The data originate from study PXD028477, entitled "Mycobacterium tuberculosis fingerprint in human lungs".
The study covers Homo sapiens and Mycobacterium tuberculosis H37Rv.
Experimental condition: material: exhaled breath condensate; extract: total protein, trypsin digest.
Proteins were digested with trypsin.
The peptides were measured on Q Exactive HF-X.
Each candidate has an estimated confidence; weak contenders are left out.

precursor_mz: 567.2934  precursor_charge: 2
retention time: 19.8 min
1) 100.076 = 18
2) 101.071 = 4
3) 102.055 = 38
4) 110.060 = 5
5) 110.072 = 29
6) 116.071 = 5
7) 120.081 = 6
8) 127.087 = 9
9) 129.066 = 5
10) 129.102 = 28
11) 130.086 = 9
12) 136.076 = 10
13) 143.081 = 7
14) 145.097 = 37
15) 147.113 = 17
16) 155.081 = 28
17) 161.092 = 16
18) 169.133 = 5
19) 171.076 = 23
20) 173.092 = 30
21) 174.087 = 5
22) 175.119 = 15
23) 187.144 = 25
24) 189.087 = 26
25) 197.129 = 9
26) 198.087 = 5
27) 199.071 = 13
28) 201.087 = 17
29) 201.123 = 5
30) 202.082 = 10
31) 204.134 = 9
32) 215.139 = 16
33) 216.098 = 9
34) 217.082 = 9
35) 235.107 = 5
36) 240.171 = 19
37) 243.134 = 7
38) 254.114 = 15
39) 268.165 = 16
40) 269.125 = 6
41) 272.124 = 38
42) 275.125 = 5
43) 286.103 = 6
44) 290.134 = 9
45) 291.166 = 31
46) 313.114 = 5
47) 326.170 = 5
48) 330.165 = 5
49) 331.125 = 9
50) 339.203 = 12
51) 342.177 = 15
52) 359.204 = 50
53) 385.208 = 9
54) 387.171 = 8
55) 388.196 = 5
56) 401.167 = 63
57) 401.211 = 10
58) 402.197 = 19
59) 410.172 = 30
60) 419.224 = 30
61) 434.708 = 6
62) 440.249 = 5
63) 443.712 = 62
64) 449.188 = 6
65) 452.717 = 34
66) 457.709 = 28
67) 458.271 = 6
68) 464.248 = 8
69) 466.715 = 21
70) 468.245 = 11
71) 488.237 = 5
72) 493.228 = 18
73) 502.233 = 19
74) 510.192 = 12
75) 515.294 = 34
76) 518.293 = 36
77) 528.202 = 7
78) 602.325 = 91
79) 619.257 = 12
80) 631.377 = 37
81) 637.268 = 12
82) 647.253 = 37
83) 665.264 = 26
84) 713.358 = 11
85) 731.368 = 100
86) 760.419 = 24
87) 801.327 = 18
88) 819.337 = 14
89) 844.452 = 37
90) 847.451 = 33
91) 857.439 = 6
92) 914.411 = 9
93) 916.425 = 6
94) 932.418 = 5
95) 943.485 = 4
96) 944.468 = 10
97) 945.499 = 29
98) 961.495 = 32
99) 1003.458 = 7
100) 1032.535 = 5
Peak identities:
147.113 y(1) +K
204.134 y(2) +G
291.166 y(3) +S
419.224 y(4) +Q
518.293 y(5) +V
631.377 y(6) +L
760.419 y(7) +E
847.451 y(8) +S
961.495 y(9) +N
173.092 b(2) +AT
129.102 y(1)-18
130.086 y(1)-17
401.211 y(4)-18
402.197 y(4)-17
943.485 y(9)-18
944.468 y(9)-17
155.081 b(2)-18
269.125 b(3)-18
145.097 a(2)
313.114 int(NSE-18)
330.165 int(SEL)
331.125 int(NSE)
101.071 Imm-Q
102.055 Imm-E
First choice: ATNSELVQSGK (secure, 99%)
PTMs: none
Formula: C46H80N14O19
Calculated mass: 1132.5724 Da
Precursor mass error: -0.1 ppm
Explained intensity: 27%
Cleavages seen: 9 of 10
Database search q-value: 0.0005
Peptide ends: one end was not made by the enzyme